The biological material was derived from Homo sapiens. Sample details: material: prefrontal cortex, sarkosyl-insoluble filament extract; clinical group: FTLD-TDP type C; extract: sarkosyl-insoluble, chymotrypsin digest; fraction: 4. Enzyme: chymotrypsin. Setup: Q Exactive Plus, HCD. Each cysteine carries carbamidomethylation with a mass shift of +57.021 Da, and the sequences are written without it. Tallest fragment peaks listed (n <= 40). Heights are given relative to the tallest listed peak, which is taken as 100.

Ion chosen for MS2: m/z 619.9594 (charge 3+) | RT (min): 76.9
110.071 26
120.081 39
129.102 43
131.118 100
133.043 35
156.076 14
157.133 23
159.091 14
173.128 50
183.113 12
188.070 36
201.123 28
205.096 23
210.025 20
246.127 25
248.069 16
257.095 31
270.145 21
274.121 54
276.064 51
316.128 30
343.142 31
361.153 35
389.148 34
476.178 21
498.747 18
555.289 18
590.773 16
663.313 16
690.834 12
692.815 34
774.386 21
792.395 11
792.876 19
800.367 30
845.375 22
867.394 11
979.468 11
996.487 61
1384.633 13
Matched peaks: 205.10 y1, 663.31 y5, 800.37 y6, 996.49 y8, 498.75 y8++, 555.29 y9++, 1384.63 y11, 692.82 y11++, 792.88 y13++, 274.12 b2, 361.15 b3, 316.13 y2-H2O, 979.47 y8-NH3, 343.14 b3-H2O, 246.13 a2, 173.13 internal SI-CO, 183.11 internal SI-H2O, 201.12 internal SI, 248.07 internal CS, 276.06 internal CD, 389.15 internal ICD, 476.18 internal SICD, 110.07 imm. H, 133.04 imm. C(cam), 159.09 imm. W
Likeliest peptide: LCSICDLPVHSNKEW
Confidence in the match: 0.99
Precursor error: +0.8 ppm | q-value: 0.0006 | Protein: Matrin-3 (MATR3, P43243) | Protein positions: 292-306 | Taxon: Homo sapiens | Measured neutral mass: 1856.856 Da | Termini: one end was not made by the enzyme | Residues the ladder does not order: L1-C2, C5-D6, P8-V9, S11-E14